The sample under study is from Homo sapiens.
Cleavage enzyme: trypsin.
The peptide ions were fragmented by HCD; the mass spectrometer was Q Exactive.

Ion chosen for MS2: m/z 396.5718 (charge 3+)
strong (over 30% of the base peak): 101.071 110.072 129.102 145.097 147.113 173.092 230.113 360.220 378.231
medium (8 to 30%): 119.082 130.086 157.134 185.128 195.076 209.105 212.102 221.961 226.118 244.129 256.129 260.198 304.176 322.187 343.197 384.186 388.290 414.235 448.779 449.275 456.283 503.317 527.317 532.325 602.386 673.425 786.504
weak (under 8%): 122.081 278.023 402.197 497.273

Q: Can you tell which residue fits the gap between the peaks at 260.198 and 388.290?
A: Peak-to-peak difference 128.092; matches lysine (K), residue mass 128.095.

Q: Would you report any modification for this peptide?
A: Yes. Mods: deamidation on N8.

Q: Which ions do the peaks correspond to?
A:
- immonium Q, 101.07
- y(1)-H2O, 129.10
- y(1)-NH3, 130.09
- a(2), 145.10
- y(1), 147.11
- int. LA-CO, 157.13
- b(2), 173.09
- int. LA, 185.13
- int. TQ-H2O, 212.10
- int. TQ, 230.11
- int. N(deam)K, 244.13
- b(3)-H2O, 256.13
- y(2), 260.20
- int. TQL, 343.20
- b(4)-H2O, 384.19
- y(3), 388.29
- b(4), 402.20
- int. ATQL, 414.24
- y(8)-NH3²⁺, 449.28
- int. VN(deam)KI, 456.28
- b(5)-H2O, 497.27
- y(4), 503.32
- y(5), 602.39
- y(6), 673.43
- y(7), 786.50

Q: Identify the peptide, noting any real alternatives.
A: TATQLAVN(deam)KIK - 99%

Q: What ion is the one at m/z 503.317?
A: m/z 503.317 represents y(4), namely the last 4 residues (NKIK), charge 1+.